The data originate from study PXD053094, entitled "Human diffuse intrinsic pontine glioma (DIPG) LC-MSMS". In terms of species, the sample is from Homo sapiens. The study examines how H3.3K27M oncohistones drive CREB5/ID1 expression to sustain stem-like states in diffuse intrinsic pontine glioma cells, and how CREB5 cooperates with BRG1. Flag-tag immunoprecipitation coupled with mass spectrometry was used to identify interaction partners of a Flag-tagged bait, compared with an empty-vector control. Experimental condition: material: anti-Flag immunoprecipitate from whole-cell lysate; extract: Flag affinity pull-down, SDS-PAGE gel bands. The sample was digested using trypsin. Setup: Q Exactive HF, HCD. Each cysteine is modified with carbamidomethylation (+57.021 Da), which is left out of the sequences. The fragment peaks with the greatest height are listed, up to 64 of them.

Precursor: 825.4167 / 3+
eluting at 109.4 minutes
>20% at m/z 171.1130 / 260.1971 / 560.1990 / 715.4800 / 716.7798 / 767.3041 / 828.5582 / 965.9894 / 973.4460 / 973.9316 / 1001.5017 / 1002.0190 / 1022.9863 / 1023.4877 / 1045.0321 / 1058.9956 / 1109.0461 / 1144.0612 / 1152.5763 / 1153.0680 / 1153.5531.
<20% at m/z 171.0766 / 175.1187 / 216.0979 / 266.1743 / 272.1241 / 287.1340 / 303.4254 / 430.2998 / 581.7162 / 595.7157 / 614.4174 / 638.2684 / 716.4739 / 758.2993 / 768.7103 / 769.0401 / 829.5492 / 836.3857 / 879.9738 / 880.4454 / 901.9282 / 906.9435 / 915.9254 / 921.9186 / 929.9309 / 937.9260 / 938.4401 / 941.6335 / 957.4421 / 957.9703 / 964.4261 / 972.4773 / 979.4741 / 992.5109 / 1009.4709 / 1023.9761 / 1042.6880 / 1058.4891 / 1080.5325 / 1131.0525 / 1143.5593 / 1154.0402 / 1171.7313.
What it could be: {"AVSGASAGDYSDAIETLLTAIAVIK + a calcium ion in place of two protons (+37.947 Da) (site open)": 0.90}
Protein's organism: Homo sapiens; Neutral mass: 2473.228 Da
Ions assigned: y23++ iso1 at 1153.0680 | y23++ at 1152.5763 | b2 at 171.1130 | y20++ at 1045.0321 | y18++ at 965.9894 | y8 at 828.5582 | y7 at 715.4800 | y23-NH3++ at 1144.0612 | y19++ at 1001.5017 | y2 at 260.1971 | y22++ at 1109.0461 | y23+++ iso1 at 769.0401 | y10 at 1042.6880 | y11 at 1171.7313 | internal GASA at 287.1340 | y23-H2O++ at 1143.5593 | y4 at 430.2998 | y9 at 941.6335 | y16++ at 879.9738 | y6 at 614.4174 | y21++ at 1080.5325 | internal SGA at 216.0979 | y19-H2O++ at 992.5109 | y23+++ at 768.7103